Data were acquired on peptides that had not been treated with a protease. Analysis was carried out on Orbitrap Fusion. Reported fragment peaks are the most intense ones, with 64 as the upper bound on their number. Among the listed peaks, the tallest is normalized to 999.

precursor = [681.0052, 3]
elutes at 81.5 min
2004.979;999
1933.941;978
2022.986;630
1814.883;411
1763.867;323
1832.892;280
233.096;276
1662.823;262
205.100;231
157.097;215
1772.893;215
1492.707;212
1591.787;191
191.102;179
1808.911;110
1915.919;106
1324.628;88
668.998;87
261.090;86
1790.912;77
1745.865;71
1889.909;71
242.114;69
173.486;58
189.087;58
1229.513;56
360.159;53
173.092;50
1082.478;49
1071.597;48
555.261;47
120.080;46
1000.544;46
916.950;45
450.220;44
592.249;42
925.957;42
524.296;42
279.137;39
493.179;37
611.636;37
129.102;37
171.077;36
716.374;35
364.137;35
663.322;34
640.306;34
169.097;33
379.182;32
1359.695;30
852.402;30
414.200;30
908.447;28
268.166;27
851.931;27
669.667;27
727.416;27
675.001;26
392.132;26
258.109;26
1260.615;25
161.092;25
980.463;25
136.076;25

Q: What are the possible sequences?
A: TMMEVFLQEKSPAVATSTA, probability 99%

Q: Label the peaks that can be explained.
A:
ion	m/z
immonium F	120.080
internal TS-28	161.092
internal PA	169.097
internal TS-18	171.077
y2-18	173.092
internal TS	189.087
y2	191.102
a2	205.100
b2	233.096
internal QE	258.109
internal ME	261.090
internal PAV	268.166
internal MEV	360.159
b3	364.137
y4	379.182
internal MME	392.132
y5	450.220
b4	493.179
b5	592.249
parent-18(3+)	675.001
y14-18(2+)	716.374
b7	852.402
b17-18(2+)	916.950
b17(2+)	925.957
b8	980.463
b11	1324.628
b13	1492.707
b14	1591.787
b15	1662.823
b16-18	1745.865
b16	1763.867
y17-18	1790.912
y17	1808.911
b17-18	1832.892
b18-18	1933.941